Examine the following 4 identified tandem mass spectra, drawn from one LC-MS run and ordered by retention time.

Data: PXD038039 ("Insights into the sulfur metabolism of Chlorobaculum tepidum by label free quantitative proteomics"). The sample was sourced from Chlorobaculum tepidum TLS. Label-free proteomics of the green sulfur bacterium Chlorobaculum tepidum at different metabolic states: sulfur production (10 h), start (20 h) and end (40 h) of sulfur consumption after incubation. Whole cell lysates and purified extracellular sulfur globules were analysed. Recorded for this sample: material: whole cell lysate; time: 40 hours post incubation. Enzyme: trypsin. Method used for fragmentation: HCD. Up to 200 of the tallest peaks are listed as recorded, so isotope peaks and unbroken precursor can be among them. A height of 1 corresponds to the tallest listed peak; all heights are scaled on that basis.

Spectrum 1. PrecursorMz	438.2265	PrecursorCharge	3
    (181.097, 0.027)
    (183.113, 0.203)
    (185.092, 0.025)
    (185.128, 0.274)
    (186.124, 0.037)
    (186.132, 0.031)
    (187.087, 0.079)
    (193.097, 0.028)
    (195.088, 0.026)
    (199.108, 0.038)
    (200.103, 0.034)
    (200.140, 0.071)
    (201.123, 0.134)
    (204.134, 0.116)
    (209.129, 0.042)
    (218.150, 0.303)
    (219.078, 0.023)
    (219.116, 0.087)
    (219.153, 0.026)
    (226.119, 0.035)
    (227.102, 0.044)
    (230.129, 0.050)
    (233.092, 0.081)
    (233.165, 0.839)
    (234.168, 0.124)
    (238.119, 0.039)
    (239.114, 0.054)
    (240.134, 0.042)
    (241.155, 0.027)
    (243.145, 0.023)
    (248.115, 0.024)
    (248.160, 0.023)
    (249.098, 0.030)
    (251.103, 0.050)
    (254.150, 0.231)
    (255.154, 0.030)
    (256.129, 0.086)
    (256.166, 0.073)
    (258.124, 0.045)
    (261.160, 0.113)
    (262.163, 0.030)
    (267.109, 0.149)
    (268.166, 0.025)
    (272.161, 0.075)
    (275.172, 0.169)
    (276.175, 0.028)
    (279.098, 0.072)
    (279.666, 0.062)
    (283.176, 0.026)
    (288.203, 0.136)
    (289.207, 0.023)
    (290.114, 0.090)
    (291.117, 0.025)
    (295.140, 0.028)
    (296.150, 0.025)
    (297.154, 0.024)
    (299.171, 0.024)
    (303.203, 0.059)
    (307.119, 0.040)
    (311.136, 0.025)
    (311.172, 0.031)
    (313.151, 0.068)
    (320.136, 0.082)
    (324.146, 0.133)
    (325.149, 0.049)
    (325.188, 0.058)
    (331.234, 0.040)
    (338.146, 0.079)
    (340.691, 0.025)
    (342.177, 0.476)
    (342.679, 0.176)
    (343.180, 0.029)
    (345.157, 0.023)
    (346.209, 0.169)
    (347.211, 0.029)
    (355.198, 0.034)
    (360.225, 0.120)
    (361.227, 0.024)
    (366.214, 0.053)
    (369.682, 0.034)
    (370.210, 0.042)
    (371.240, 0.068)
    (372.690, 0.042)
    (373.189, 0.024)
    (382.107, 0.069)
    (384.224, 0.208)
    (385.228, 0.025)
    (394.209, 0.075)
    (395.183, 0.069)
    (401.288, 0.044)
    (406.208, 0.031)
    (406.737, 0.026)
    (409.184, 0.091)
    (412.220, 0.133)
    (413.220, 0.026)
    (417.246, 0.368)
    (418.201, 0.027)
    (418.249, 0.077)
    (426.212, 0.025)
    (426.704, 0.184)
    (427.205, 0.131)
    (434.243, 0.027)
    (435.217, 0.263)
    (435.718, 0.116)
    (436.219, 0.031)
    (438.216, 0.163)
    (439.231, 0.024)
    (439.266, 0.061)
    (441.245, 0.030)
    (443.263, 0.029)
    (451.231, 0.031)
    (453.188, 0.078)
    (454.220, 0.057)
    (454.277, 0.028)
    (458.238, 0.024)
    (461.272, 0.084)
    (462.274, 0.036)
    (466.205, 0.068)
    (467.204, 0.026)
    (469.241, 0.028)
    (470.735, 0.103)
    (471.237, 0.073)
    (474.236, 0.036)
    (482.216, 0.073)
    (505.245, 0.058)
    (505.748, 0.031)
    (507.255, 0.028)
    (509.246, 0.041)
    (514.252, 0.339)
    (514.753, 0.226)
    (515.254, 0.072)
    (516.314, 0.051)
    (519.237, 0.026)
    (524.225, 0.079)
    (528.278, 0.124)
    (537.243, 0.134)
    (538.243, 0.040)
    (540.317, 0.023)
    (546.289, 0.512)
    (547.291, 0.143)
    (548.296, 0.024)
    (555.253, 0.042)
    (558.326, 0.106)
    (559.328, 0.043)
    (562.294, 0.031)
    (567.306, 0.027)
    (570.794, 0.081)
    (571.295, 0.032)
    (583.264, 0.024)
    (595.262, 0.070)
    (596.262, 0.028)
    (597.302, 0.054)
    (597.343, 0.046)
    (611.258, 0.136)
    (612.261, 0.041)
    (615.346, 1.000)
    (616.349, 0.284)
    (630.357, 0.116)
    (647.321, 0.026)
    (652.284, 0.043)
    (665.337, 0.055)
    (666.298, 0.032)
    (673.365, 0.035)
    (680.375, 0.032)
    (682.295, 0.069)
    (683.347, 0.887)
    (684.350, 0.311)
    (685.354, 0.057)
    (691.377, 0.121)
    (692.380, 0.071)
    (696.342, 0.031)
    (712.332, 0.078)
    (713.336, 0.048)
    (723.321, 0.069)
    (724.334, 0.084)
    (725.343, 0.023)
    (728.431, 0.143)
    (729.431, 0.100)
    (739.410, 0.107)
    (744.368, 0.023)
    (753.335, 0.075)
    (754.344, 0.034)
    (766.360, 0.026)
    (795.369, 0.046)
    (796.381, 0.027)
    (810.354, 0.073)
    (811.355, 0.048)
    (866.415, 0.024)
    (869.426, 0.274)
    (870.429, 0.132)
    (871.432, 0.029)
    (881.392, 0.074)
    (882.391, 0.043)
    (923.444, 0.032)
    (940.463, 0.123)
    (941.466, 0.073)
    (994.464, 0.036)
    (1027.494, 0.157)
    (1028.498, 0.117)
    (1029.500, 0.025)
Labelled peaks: internal AAG 200.10, y2-H2O 200.14, y2-NH3 201.12, y5++ 209.13, y2 218.15, y2 M+1 219.15, internal ALS-H2O 254.15, internal ALS-H2O M+1 255.15, b3-H2O 268.17, internal ALS 272.16, y3 275.17, y3 M+1 276.18, internal HEA-H2O 320.14, internal HEA 338.15, y7++ 342.18, y7++ M+1 342.68, y7++ M+2 343.18, internal SAW 345.16, y4 346.21, y4 M+1 347.21, b4-H2O 355.20, internal AWH 395.18, internal HEAA 409.18, y5 417.25, y5 M+1 418.25, y8-H2O++ 426.21, y8-NH3++ 426.70, y8-NH3++ M+1 427.21, y8++ 435.22, y8++ M+1 435.72, y8++ M+2 436.22, internal WHE 453.19, internal LSAW 458.24, y9++ 470.74, y9++ M+1 471.24, internal SAWH 482.22, y10-H2O++ 505.25, y10-H2O++ M+1 505.75, y10++ 514.25, y10++ M+1 514.75, y10++ M+2 515.25, internal AWHE 524.23, y6-H2O 528.28, y6 546.29, y6 M+1 547.29, y6 M+2 548.30, y11++ 570.79, y11++ M+1 571.30, y12-H2O++ 597.30, y7-H2O 665.34, y7 683.35, y7 M+1 684.35, y7 M+2 685.35, y8 869.43, y8 M+1 870.43, y8 M+2 871.43, y9-NH3 923.44, y9 940.46, y9 M+1 941.47, y10 1027.49, y10 M+1 1028.50, y10 M+2 1029.50
Proposed peptide: TALSAWHEAAGAK [99%]
Elemental formula: C58H89N17O18 | Taxon: Chlorobaculum tepidum | Measured neutral mass: 1311.658 Da | Order taken from the database: T1-A2, A12-K13

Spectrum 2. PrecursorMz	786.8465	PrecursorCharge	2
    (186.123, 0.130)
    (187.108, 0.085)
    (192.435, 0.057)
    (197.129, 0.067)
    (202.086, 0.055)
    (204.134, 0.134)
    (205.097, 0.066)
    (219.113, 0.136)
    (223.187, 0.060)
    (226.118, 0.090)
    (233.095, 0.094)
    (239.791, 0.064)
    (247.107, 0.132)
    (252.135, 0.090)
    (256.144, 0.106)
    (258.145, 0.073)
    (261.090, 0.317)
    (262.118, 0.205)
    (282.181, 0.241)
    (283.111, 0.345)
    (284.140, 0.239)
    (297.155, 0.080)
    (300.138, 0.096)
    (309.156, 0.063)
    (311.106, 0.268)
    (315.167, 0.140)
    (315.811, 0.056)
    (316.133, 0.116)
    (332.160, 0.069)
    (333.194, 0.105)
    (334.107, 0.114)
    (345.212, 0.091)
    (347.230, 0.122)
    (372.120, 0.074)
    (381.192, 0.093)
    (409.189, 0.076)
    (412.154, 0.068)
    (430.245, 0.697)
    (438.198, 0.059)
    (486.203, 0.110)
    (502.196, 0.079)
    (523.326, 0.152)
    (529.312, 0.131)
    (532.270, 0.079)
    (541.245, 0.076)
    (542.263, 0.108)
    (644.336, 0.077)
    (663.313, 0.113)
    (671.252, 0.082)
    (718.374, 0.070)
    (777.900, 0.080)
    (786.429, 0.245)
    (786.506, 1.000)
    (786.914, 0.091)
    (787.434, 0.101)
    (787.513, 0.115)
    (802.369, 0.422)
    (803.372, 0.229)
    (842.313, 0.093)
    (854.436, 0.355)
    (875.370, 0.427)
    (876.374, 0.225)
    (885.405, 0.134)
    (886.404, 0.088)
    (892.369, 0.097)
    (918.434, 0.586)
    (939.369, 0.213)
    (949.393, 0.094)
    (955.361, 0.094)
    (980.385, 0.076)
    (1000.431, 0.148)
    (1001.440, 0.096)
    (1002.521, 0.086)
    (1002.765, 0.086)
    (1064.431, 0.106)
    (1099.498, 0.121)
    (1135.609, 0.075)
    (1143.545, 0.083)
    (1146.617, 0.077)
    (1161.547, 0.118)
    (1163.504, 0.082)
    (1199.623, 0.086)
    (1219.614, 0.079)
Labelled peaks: b2-CH4SO 247.11, a2 283.11, b2 311.11, y2 333.19, b3 412.15, y3 430.25, y4 529.31, y5 644.34, y7-H2O 854.44, b9-CH4SO 980.39, y10-H2O 1143.55, y10 1161.55
Proposed peptide: M[Oxidation]YTDSSDIDVPWK [99%]
Elemental formula: C69H101N15O25S | Taxon: Chlorobaculum tepidum | Measured neutral mass: 1571.678 Da | Order taken from the database: M1-Y2, D4-I8, W12-K13

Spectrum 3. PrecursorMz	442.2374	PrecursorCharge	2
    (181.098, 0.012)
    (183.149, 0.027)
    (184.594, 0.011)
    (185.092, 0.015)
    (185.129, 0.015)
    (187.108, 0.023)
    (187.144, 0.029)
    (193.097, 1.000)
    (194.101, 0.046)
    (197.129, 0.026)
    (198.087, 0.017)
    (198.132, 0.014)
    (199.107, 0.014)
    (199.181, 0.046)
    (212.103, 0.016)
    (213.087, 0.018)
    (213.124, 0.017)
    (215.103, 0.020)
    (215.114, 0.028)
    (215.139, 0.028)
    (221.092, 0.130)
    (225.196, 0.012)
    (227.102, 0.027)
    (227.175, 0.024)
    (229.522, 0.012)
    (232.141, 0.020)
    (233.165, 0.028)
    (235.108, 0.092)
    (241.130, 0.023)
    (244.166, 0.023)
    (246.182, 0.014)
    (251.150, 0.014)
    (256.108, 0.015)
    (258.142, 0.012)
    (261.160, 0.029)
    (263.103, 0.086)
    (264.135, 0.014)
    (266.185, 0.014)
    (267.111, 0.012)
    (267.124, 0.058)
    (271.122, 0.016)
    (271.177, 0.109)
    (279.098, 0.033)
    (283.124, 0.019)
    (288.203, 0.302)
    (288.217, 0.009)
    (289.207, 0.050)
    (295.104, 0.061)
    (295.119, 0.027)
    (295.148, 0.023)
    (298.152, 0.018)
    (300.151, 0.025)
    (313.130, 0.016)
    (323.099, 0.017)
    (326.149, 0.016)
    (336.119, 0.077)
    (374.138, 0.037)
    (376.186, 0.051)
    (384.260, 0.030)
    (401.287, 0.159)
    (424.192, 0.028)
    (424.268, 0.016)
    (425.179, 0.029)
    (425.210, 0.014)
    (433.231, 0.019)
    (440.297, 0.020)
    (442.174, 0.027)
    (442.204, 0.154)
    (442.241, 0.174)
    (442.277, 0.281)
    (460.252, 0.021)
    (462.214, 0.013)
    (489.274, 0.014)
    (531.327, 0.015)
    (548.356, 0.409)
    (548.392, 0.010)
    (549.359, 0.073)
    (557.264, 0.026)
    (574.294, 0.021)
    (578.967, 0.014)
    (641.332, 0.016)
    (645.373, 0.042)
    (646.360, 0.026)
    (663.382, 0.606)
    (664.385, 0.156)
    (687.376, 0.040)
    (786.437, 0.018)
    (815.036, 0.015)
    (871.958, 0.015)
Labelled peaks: a2 193.10, a2 M+1 194.10, internal LI-CO 199.18, b2 221.09, internal LI 227.18, internal FL-CO 233.17, internal DF-CO 235.11, internal FL 261.16, internal DF 263.10, y2-NH3 271.18, internal YD 279.10, y2 288.20, y2 M+1 289.21, b3 336.12, internal DFL 376.19, y3-NH3 384.26, y3 401.29, parent-H2O++ 433.23, parent++ 442.24, internal DFLI 489.27, y4-NH3 531.33, y4 548.36, y4 M+1 549.36, y5-H2O 645.37, y5-NH3 646.36, y5 663.38, y5 M+1 664.39
Proposed peptide: GYDFLIR [99%]
Elemental formula: C42H62N10O11 | Taxon: Chlorobaculum tepidum | Measured neutral mass: 882.460 Da | Order taken from the database: G1-Y2, I6-R7

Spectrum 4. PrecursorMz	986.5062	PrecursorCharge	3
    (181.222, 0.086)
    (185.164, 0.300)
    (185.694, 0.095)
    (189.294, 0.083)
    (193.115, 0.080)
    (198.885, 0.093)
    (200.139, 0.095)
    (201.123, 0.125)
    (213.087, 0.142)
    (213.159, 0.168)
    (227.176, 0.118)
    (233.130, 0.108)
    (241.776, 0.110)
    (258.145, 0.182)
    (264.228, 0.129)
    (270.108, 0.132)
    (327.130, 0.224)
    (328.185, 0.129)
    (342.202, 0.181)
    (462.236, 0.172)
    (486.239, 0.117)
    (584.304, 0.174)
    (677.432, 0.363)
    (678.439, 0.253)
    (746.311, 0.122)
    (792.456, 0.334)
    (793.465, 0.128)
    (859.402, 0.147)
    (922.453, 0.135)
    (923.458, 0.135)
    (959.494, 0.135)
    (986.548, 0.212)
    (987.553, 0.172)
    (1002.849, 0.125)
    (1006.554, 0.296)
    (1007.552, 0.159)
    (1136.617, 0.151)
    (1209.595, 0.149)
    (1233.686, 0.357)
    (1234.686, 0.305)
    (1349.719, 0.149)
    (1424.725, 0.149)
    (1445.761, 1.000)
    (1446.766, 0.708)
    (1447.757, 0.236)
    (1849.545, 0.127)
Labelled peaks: a2 185.16, internal PD 213.09, b2 213.16, internal LI 227.18, internal PDG 270.11, internal PDGG 327.13, b3 328.19, internal DLI 342.20, b6 584.30, y5 677.43, y5 M+1 678.44, y6 792.46, y6 M+1 793.47, y8 1006.55, y8 M+1 1007.55, y11 1233.69, y11 M+1 1234.69, y13 1445.76, y13 M+1 1446.77, y13 M+2 1447.76
Proposed peptide: IVDGQAQYTLM[Oxidation]LYPDGGIVDDLIIYR [90%]
Elemental formula: C134H209N31O42S | Taxon: Chlorobaculum tepidum | Measured neutral mass: 2956.497 Da | Order taken from the database: I1-V2, G4-A6, Q7-Y13, P14-D15, G16-I18, V19-D20, L22-R26